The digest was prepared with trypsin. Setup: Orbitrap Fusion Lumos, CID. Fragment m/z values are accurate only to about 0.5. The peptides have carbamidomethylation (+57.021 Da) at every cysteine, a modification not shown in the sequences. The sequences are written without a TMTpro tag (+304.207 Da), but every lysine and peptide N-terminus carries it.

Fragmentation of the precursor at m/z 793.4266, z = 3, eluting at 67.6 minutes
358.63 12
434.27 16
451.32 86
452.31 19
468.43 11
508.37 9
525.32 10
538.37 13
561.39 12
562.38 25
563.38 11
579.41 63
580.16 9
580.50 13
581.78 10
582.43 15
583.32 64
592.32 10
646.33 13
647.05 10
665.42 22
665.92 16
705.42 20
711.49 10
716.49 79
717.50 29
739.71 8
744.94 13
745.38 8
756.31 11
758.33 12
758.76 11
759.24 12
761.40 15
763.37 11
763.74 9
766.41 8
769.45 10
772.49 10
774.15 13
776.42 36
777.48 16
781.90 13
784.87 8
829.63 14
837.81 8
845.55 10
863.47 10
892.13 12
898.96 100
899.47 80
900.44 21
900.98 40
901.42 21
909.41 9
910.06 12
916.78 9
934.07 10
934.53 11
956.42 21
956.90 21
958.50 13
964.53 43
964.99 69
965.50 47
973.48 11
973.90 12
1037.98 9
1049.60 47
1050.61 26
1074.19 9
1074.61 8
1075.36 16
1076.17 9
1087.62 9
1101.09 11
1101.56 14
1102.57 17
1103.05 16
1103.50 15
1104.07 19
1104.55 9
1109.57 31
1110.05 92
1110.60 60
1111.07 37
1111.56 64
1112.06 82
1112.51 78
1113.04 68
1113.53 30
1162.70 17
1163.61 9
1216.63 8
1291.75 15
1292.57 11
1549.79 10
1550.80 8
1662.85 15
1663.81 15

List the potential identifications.
#1 ESALASADLEEEIHQK, confident

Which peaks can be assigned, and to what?
- 451.32: y1 +K
- 579.41: y2 +Q
- 716.49: y3 +H
- 829.63: y4 +I
- 958.50: y5 +E
- 1087.62: y6 +E
- 1216.63: y7 +E
- 665.42: y8++ +L
- 758.76: y10++ +AD
- 837.81: y12++ +AS
- 434.27: b1 +E
- 592.32: b3 +SA
- 705.42: b4 +L
- 776.42: b5 +A
- 863.47: b6 +S
- 934.53: b7 +A
- 1049.60: b8 +D
- 525.32: b8++
- 1162.70: b9 +L
- 581.78: b9++
- 1291.75: b10 +E
- 646.33: b10++
- 1549.79: b12 +EE
- 1662.85: b13 +I
- 964.53: b15++ +HQ
- 561.39: y2-H2O
- 562.38: y2-NH3
- 766.41: b12-H2O++
- 452.31: y1 isotope
- 563.38: y2-NH3 isotope
- 717.50: y3 isotope
- 777.48: b5 isotope
- 1050.61: b8 isotope
- 1163.61: b9 isotope
- 1292.57: b10 isotope
- 1550.80: b12 isotope
- 1663.81: b13 isotope

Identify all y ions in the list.
y1, y2, y3, y4, y5, y6, y7, y8, y10 and y12.